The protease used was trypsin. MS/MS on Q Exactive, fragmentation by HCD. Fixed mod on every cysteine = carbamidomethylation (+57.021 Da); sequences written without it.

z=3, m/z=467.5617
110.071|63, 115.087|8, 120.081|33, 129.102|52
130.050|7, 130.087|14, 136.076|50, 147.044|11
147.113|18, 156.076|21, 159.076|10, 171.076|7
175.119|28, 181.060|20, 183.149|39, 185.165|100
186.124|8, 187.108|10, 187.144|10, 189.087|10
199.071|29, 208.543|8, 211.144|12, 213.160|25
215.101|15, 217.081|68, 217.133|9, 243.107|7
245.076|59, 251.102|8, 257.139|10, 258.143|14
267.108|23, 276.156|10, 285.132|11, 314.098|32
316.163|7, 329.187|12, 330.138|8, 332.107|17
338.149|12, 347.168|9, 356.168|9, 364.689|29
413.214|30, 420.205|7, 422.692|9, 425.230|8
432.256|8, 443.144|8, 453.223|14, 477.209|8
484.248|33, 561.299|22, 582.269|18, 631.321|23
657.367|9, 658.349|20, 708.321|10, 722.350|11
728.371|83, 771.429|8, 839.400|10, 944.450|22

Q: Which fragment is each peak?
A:
147.113 y1 +K
276.156 y2 +E
413.214 y3 +H
484.248 y4 +A
631.321 y5 +F
316.163 y5++
728.371 y6 +P
364.689 y6++
944.450 y8 +SE
213.160 b2 +LV
129.102 y1-H2O
130.087 y1-NH3
258.143 y2-H2O
839.400 y7-H2O
420.205 y7-H2O++
185.165 a2
314.098 internal DES-H2O
332.107 internal DES
453.223 internal PFAH
582.269 internal PFAHE
110.071 imm. H
120.081 imm. F

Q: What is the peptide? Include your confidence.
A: LVDESEPFAHEK (99%)

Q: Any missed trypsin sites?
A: No missed cleavages.

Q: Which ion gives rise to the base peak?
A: m/z 185.165 = a2; the first 2 residues (LV), charge 1+, minus CO.